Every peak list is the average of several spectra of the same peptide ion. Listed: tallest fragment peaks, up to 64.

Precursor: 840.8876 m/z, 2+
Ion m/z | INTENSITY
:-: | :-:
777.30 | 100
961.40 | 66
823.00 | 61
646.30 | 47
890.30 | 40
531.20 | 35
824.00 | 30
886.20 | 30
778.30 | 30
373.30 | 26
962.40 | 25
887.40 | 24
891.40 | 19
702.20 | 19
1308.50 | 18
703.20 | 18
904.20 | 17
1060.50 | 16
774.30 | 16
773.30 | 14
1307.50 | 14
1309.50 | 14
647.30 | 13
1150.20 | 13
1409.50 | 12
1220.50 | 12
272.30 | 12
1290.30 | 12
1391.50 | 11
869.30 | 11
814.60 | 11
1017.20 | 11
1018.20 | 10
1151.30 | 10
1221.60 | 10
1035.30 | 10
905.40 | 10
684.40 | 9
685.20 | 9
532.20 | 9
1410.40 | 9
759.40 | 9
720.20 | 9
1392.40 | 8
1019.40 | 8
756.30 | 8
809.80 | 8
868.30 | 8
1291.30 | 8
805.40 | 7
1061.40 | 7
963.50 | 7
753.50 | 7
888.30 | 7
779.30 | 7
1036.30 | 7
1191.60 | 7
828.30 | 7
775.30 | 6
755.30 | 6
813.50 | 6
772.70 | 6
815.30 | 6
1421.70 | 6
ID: GTTNSC[+57.0215]VAIMDGTTPR
Conf.: almost certain
Modifications: carbamidomethylation on C6 | Formula: C66H113N21O26S2 | Monoisotopic mass: 1679.7607 Da | Explained intensity: 59% | Bonds covered: 11 of 15 | Source protein: Chaperone protein DnaK (dnaK, P0A6Y8) | Position in protein: 10-25 | Species: Escherichia coli | Residues whose order the peaks leave open: G1-T3, G12-T13, P15-R16
Peak annotations: 531.20: y5, 532.20: y5 isotope, 646.30: y6, 647.30: y6 isotope, 702.20: b7-H2O, 720.20: b7, 773.30: b8-H2O, 774.30: b8-NH3, 775.30: b8-NH3 isotope, 777.30: y7, 778.30: y7 isotope, 890.30: y8, 891.40: y8 isotope, 904.20: b9, 961.40: y9, 962.40: y9 isotope, 1035.30: b10, 1036.30: b10 isotope, 1060.50: y10, 1061.40: y10 isotope, 1220.50: y11, 1221.60: y11 isotope, 1307.50: y12, 1308.50: b13, 1309.50: b13 isotope, 1391.50: b14-H2O, 1392.40: b14-H2O isotope, 1409.50: b14, 1410.40: b14 isotope, 1421.70: y13

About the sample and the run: The material is from Escherichia coli. Ion dissociation was performed by CID. MS2 resolution: low (0.5 m/z tolerance).